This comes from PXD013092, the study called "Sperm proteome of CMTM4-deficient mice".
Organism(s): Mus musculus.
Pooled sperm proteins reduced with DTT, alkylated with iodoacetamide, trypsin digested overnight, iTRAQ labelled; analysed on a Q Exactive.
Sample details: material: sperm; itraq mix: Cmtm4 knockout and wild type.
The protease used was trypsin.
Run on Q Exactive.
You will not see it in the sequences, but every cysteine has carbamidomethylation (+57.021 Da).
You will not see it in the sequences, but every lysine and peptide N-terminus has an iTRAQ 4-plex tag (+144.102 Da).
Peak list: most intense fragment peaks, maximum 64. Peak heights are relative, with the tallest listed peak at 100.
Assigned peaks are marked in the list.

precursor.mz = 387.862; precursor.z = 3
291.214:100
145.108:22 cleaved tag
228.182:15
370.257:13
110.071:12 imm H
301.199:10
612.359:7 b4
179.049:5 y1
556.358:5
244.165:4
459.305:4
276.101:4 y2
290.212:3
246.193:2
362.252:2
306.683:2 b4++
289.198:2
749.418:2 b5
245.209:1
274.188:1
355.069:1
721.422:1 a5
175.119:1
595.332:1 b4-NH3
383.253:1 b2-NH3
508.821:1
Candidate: RVPDHHPC
Probability correct: 90%
Mods: only the fixed ones; Chemical formula: C46[13C]3H76N17[15N]O13S; Calculated mass: 1160.5631 Da; Bond coverage: 4 of 7; Protein's organism: Mus musculus